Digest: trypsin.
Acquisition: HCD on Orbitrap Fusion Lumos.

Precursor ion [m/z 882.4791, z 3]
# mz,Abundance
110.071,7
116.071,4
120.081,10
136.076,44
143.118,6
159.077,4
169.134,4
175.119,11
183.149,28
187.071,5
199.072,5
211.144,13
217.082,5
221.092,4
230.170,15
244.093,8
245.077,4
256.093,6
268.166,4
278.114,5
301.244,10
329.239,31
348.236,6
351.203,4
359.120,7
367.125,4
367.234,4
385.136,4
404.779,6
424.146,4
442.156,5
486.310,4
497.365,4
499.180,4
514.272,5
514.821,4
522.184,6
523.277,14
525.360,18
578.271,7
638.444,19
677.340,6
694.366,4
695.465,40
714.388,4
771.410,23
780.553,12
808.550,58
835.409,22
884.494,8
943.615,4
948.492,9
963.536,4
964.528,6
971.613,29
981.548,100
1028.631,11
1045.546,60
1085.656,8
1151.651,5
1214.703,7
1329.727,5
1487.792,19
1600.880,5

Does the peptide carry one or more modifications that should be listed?
Yes, it has a TMT 6/10/11-plex tag on the N-terminus and oxidation on M22.

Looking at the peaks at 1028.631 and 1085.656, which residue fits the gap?
The spacing comes out at 57.025. That corresponds to glycine (G), residue mass 57.021.

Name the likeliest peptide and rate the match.
[TMT6plex]-VPVLGLYGGEDTGIPLGTVQQM[Oxidation]R
Chance of being right: 0.99

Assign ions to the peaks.
Y immonium: 136.08
int(TG): 159.08
y1: 175.12
int(IP-28): 183.15
int(GE): 187.07
int(DT-18): 199.07
int(IP): 211.14
int(DT): 217.08
int(YG): 221.09
whole tag: 230.17
int(GGE): 244.09
int(ED): 245.08
int(GIP): 268.17
int(YGG): 278.11
a1: 301.24
b1: 329.24
int(GGED): 359.12
int(PVLG): 367.23
a3: 497.37
y9-18^2: 514.27
y9^2: 523.28
b3: 525.36
y4: 578.27
b4: 638.44
y5: 677.34
b5: 695.47
y6-64: 714.39
y7-64: 771.41
a6: 780.55
b6: 808.55
y7: 835.41
y8-64: 884.49
a7: 943.62
y8: 948.49
b7: 971.61
y9-64: 981.55
b8: 1028.63
y9: 1045.55
b9: 1085.66
y11-64: 1151.65
b10: 1214.70
b11: 1329.73
b13: 1487.79
b14: 1600.88

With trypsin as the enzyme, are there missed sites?
No missed cleavages.